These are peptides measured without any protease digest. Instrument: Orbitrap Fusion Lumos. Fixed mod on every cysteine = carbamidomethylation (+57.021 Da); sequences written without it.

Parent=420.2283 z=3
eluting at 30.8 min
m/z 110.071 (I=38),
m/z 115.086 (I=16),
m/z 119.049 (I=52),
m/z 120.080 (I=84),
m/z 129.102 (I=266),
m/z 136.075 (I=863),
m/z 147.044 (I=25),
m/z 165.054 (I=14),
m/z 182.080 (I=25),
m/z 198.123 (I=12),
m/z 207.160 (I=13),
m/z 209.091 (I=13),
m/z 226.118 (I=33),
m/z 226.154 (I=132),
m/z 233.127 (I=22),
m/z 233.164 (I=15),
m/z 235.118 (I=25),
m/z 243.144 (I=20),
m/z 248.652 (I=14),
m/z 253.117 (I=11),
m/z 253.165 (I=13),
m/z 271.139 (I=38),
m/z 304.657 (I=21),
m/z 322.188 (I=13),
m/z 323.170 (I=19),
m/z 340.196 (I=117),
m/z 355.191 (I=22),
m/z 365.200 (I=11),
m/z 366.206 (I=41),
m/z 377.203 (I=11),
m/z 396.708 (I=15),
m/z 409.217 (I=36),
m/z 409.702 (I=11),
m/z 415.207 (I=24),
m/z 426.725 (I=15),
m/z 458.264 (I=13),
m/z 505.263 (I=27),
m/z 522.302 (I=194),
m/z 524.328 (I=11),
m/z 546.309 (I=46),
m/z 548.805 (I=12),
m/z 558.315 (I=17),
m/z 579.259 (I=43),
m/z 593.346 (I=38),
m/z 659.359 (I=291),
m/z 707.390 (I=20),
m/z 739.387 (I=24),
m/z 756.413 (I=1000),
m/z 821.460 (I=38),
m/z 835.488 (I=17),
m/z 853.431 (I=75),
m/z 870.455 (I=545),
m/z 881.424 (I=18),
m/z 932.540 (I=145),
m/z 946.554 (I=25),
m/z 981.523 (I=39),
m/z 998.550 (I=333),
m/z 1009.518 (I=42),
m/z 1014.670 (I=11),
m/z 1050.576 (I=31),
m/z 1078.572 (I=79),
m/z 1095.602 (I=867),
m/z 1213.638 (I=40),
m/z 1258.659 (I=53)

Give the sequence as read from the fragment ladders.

Neutral mass 1257.663 Da (precursor m/z 420.2283, 3+).

y ions read from the C-terminal end; the starting point is water plus a proton (19.018):
y1 182.080: +163.062 = Y
y2 253.117: +71.037 = A
y3 409.217: +156.100 = R
y4 522.302: +113.085 = L/I
y5 659.359: +137.057 = H
y6 756.413: +97.054 = P
y7 870.455: +114.042 = N
y8 998.550: +128.095 = K
y9 1095.602: +97.052 = P
The last y ion falls 163.07 short of MH+, which corresponds to Y

The peptide that matches is YPKNPHLRAY, with a calculated mass of 1257.662 Da. The mass differences alone cannot distinguish L from I.

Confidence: 99%
Fragment assignments:
  110.071 imm(H)
  136.075 imm(Y)
  182.080 y1
  226.154 int. PK
  233.127 a2
  235.118 int. PH
  243.144 int. KN
  253.117 y2
  340.196 int. PKN
  409.217 y3
  522.302 y4
  659.359 y5
  739.387 y6-NH3
  756.413 y6
  853.431 y7-NH3
  870.455 y7
  981.523 y8-NH3
  998.550 y8
  1078.572 y9-NH3
  1095.602 y9
  1258.659 parent